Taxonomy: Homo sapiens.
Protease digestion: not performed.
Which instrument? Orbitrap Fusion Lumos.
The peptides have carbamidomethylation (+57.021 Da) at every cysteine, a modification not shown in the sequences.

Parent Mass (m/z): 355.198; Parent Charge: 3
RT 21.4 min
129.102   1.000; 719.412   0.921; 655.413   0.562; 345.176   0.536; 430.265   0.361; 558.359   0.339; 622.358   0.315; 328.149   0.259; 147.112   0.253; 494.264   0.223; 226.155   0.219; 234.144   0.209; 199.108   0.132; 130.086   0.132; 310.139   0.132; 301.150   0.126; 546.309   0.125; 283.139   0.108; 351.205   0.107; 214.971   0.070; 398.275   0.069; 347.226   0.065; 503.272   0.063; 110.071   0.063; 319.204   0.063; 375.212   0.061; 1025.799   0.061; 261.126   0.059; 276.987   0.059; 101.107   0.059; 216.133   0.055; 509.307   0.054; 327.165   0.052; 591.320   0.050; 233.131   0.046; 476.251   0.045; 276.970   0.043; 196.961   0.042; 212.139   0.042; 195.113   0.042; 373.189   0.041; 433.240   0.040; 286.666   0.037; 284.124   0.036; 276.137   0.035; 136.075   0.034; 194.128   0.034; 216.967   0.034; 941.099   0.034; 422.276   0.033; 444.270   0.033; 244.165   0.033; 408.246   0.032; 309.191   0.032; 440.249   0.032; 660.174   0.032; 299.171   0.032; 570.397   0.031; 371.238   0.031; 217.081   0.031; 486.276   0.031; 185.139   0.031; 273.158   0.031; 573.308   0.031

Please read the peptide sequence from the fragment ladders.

The precursor is at m/z 355.198, its charge is 3+, and its neutral mass is 1062.572 Da.

y series, read from the C-terminus, beginning at water plus a proton (19.018):
y1 147.112: +128.094 = K
y2 234.144: +87.032 = S
y3 347.226: +113.082 = L/I
y4 494.264: +147.038 = M(+15.99)
y5 622.358: +128.094 = K
y6 719.412: +97.054 = P
What remains between the final y ion and the whole peptide (MH+)? 344.17 = an open gap

Together the steps give {344.17}PKM(ox)LSK, with each open stretch written as its mass. L stands for leucine or isoleucine, which have the same mass.

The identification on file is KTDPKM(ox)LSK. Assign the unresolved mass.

Gap 344.17 -> KTD (344.170)
The peptide's calculated mass is 1062.574 Da.

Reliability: near certain, 99%
Annotation:
129.10,y1-H2O
719.41,y6
655.41,y6-CH4SO
345.18,b3
430.27,y4-CH4SO
558.36,y5-CH4SO
622.36,y5
328.15,b3-NH3
147.11,y1
494.26,y4
226.16,internal-PK
234.14,y2
130.09,y1-NH3
351.21,y6-H2O^2
347.23,y3
261.13,internal-M(ox)L
101.11,a1
216.13,y2-H2O
327.17,b3-H2O
233.13,internal-M(ox)L-CO
476.25,y4-H2O
212.14,b2-H2O
373.19,internal-PKM(ox)
276.14,internal-KM(ox)
217.08,internal-TD
486.28,internal-PKM(ox)L
573.31,internal-PKM(ox)LS